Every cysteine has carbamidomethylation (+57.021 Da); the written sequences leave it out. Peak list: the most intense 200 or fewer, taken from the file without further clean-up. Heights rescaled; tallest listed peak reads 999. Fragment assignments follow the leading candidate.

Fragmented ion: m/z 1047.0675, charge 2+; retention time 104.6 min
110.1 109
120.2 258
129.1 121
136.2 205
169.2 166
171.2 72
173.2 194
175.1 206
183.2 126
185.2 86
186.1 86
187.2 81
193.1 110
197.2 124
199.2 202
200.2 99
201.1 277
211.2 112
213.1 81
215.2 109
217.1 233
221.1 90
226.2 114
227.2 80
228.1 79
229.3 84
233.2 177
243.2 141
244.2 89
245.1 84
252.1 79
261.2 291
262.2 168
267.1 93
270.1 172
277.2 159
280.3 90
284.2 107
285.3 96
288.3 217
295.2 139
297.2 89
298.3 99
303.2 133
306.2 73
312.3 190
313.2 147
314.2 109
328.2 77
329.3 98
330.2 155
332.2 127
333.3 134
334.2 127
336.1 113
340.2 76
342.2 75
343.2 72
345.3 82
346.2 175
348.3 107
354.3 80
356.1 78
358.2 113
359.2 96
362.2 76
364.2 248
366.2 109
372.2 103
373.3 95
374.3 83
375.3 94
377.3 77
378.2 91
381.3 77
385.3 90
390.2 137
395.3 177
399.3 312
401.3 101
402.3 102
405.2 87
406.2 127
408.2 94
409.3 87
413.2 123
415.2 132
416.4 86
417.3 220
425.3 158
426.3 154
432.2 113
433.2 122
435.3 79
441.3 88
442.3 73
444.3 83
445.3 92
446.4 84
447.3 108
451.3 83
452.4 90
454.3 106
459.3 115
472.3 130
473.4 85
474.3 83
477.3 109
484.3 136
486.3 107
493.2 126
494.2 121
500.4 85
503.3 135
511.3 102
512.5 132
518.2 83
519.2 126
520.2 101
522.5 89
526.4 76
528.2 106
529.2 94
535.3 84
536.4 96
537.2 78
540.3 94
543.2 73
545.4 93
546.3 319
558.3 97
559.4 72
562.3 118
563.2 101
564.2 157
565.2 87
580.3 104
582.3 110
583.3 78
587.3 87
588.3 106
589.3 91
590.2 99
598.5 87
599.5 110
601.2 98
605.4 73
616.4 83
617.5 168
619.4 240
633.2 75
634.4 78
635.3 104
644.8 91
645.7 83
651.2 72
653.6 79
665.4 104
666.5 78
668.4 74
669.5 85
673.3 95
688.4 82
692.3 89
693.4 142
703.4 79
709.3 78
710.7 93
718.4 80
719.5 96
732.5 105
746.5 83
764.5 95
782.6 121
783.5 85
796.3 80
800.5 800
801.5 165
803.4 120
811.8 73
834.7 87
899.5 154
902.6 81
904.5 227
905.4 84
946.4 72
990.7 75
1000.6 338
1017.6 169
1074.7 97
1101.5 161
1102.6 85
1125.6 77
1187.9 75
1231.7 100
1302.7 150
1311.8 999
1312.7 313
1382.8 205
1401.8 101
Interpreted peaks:
175.1  y1
262.2  y2
375.3  y3
503.3  y4
616.4  y5
703.4  y6
800.5  y7
899.5  y8
1000.6  y9
1101.5  y10
1311.8  y12
1382.8  y13
201.1  b2
288.3  b3
417.3  b4
358.2  y3-17
486.3  y4-17
183.2  b2-18
270.1  b3-18
399.3  b4-18
546.3  b5-18
693.4  b6-18
173.2  a2
801.5  y7 13C
1102.6  y10 13C
1312.7  y12 13C
Peptide: SLSEFFAPLTTVPSLQISR - 99%
Modified residues: none
Calculated monoisotopic mass: 2092.1205 Da
Precursor error: -0.0 ppm
Intensity explained: 25%
Backbone bonds with an ion: 15 of 18
Order not shown by the fragments: S1-L2, P8-L9

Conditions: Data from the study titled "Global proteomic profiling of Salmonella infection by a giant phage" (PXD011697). The sample analysed here came from Salmonella phage SPN3US. Recorded for this sample: material: cells; medium: M9CA medium with glucose. The peptides result from digestion with trypsin. For these measurements the instrument was Orbitrap Fusion Lumos. Fragment m/z values are accurate only to about 0.5.